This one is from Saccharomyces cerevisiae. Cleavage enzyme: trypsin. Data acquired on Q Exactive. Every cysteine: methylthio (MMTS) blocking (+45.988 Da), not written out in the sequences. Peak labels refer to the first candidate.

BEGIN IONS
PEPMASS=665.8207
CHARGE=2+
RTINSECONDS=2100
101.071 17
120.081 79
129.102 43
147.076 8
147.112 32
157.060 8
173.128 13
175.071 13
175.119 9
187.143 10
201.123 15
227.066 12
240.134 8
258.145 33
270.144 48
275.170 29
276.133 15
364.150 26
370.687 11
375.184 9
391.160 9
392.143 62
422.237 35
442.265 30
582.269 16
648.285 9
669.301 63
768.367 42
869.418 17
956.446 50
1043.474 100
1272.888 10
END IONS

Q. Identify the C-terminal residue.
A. That is lysine (K).

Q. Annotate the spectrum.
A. {"y1": 147.112, "y6": 582.269, "y7": 669.301, "y8": 768.367, "y9": 869.418, "y10": 956.446, "y11": 1043.474, "b2": 175.071, "b4": 375.184, "y1-H2O": 129.102, "b2-H2O": 157.060, "b3-H2O": 270.144, "a2": 147.076, "int(SI-CO)": 173.128, "int(SI)": 201.123}

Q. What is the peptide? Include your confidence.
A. SSISSTVSSSSSSK
Posterior probability: 99%

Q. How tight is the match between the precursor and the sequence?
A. With a calculated m/z of 665.8203, the error comes to +0.7 ppm.

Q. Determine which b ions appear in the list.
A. b2 and b4.

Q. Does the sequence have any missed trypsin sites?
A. No site was missed.